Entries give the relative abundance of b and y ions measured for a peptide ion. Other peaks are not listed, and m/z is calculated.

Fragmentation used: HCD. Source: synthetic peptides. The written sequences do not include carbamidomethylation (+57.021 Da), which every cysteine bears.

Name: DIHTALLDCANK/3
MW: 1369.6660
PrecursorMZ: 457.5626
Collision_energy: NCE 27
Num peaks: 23
147.113 8 y1
229.118 12 b2
246.615 5 y4(2+)
261.156 14 y2
269.635 1 b5(2+)
304.129 7 y5(2+)
326.177 2 b6(2+)
332.193 18 y3
360.671 8 y6(2+)
366.177 9 b3
382.719 1 b7(2+)
440.232 3 b8(2+)
467.225 12 b4
492.223 37 y4
520.247 34 b9(2+)
538.262 64 b5
571.785 2 y10(2+)
607.250 100 y5
651.346 90 b6
720.334 28 y6
764.430 6 b7
833.419 1 y7
879.457 3 b8

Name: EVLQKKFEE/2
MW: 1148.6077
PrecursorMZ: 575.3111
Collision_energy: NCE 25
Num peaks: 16
148.060 12 y1
229.118 48 b2
342.202 12 b3
404.714 5 y6(2+)
424.171 8 y3
461.256 100 y7(2+)
470.261 6 b4
501.785 49 b8(2+)
510.790 55 y8(2+)
552.266 21 y4
680.361 41 y5
726.451 12 b6
808.420 35 y6
873.519 12 b7
921.504 62 y7
1002.562 8 b8

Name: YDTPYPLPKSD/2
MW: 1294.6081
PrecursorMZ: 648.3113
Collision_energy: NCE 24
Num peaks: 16
134.045 29 y1
221.077 23 y2
279.098 63 b2
349.172 10 y3
380.145 45 b3
446.225 87 y4
458.742 56 y8(2+)
509.266 55 y9(2+)
581.793 18 b10(2+)
640.261 18 b5
656.361 100 y6
819.425 13 y7
850.398 23 b7
916.477 81 y8
1017.525 18 y9
1132.552 11 y10

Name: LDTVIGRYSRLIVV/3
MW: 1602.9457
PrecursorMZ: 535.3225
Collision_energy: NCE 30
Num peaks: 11
118.086 8 y1
217.155 3 y2
229.118 20 b2
330.166 4 b3
531.825 11 y9(2+)
588.367 36 y10(2+)
637.901 21 y11(2+)
688.425 100 y12(2+)
694.406 6 b12(2+)
743.941 8 b13(2+)
745.938 78 y13(2+)

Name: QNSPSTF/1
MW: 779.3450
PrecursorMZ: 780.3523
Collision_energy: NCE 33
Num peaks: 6
166.086 10 y1
243.109 39 b2
267.134 39 y2
330.141 34 b3
451.219 100 y4
538.251 28 y5

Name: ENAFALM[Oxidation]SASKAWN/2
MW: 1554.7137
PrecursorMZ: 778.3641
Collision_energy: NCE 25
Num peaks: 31
133.061 41 y1
244.093 31 b2
315.130 76 b3
319.140 71 y2
390.177 10 y3
455.708 3 y8(2+)
462.198 23 b4
512.250 11 y9(2+)
518.272 19 y4
533.235 26 b5
547.769 4 y10(2+)
583.779 31 b11(2+)
605.304 45 y5
619.298 36 b12(2+)
621.303 12 y11(2+)
656.821 5 y12(2+)
676.341 23 y6
712.337 48 b13(2+)
763.373 64 y7
793.355 17 b7
880.387 5 b8
910.409 78 y8
951.424 8 b9
1023.493 63 y9
1038.456 8 b10
1094.530 60 y10
1166.551 11 b11
1237.588 100 b12
1241.598 23 y11
1312.635 10 y12
1423.667 10 b13

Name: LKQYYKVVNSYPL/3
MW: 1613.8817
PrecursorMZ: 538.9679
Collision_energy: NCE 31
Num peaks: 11
229.155 100 y2
242.186 9 b2
370.245 5 b3
533.308 3 b4
568.827 2 b9(2+)
612.343 11 b10(2+)
693.874 4 b11(2+)
696.372 4 b5
923.535 3 b7
1022.603 2 b8
1223.678 1 b10

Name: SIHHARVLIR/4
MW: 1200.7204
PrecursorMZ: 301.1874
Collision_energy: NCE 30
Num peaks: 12
175.119 52 y1
201.123 8 b2
288.203 10 y2
288.856 14 y7(3+)
328.732 4 y5(2+)
334.542 53 y8(3+)
364.250 32 y6(2+)
372.237 1 y9(3+)
401.287 8 y3
432.780 100 y7(2+)
500.355 8 y4
501.309 21 y8(2+)

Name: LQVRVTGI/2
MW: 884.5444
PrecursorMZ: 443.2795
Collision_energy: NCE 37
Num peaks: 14
132.102 15 y1
189.123 13 y2
242.150 18 b2
249.163 2 b4(2+)
290.171 5 y3
377.732 9 b7(2+)
389.239 1 y4
497.319 15 b4
545.341 20 y5
596.388 4 b5
644.409 100 y6
697.436 4 b6
754.457 17 b7
772.468 56 y7

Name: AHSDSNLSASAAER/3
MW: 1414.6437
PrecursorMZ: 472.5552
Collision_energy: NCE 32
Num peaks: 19
175.119 22 y1
209.103 33 b2
267.138 3 y5(2+)
296.135 7 b3
304.162 6 y2
306.622 4 b6(2+)
363.164 3 b7(2+)
375.199 33 y3
406.680 4 b8(2+)
411.162 10 b4
446.236 39 y4
498.194 12 b5
533.268 100 y5
604.305 86 y6
612.237 92 b6
691.337 71 y7
725.321 22 b7
804.421 2 y8
812.353 3 b8

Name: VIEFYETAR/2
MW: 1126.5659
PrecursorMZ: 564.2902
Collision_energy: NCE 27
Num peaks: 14
175.119 3 y1
213.160 33 b2
246.156 2 y2
320.158 3 y5(2+)
342.202 12 b3
347.204 7 y3
393.693 1 y6(2+)
476.246 12 y4
489.271 2 b4
514.756 3 y8(2+)
639.310 25 y5
786.378 40 y6
915.421 100 y7
1028.505 7 y8

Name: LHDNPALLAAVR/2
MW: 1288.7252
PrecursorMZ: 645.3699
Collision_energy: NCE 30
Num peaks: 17
175.119 8 y1
251.150 71 b2
274.187 2 y2
345.224 4 y3
366.177 23 b3
416.262 7 y4
480.220 20 b4
529.346 10 y5
588.828 71 y11(2+)
642.430 8 y6
648.310 2 b6
713.467 9 y7
761.394 4 b7
810.520 61 y8
874.478 3 b8
924.562 41 y9
1039.589 100 y10

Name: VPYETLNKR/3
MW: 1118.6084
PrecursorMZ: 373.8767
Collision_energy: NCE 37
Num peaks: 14
175.119 91 y1
197.128 5 b2
209.132 3 y3(2+)
265.674 3 y4(2+)
303.214 31 y2
316.198 8 y5(2+)
380.719 1 y6(2+)
417.257 57 y3
462.251 7 y7(2+)
489.234 3 b4
530.341 36 y4
631.389 100 y5
760.431 81 y6
923.495 55 y7